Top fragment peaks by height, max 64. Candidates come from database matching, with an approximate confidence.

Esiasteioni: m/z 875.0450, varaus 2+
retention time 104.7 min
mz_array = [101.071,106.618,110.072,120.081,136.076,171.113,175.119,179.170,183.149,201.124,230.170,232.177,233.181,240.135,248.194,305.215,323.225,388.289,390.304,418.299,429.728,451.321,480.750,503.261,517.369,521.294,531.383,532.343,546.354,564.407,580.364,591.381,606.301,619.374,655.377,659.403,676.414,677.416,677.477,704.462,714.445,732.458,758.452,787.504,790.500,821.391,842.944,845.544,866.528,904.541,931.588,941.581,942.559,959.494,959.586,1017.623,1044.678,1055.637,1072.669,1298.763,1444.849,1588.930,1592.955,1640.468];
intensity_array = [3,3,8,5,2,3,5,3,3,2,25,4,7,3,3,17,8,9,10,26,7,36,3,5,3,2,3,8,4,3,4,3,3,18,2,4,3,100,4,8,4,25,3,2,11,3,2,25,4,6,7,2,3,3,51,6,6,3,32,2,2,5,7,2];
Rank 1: (tmtpro)-LNSLLNIPEK(tmtpro)
Confidence: near certain, 99%
Alternatives: none
Mods: a TMTpro tag on the N-terminus and a TMTpro tag on K10
Calculated mass: 1748.0693 Da
Intensity explained: 72%
Cleavages seen: 9 of 9
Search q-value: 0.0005
Taxon: Homo sapiens
Explained peaks: {"451.321": "y1", "580.364": "y2", "677.416": "y3", "790.500": "y4", "904.541": "y5", "1017.623": "y6", "418.299": "b1", "532.343": "b2", "619.374": "b3", "732.458": "b4", "845.544": "b5", "959.586": "b6", "1072.669": "b7", "1298.763": "b9", "659.403": "y3-H2O", "714.445": "b4-H2O", "941.581": "b6-H2O", "942.559": "b6-NH3", "1055.637": "b7-NH3", "390.304": "a1", "591.381": "a3", "704.462": "a4", "931.588": "a6", "1044.678": "a7", "866.528": "precursor-NH3++", "201.124": "int(SL)", "305.215": "intact tag"}

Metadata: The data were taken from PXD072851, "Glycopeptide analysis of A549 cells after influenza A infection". Host proteins cross-linked to influenza A haemagglutinin were knocked down by siRNA in A549 cells, and the effect on the host proteome and on haemagglutinin glycosylation after infection was measured. Full proteome and glycopeptide-enriched samples were TMT-labelled, pooled and pre-fractionated before LC-MS/MS; these runs are full-proteome fractions of one TMT set. The sample: organism: Homo sapiens; influenza A virus; strain: A549; material: cells; fraction: F13. Digest: trypsin. How were the ions fragmented? By HCD.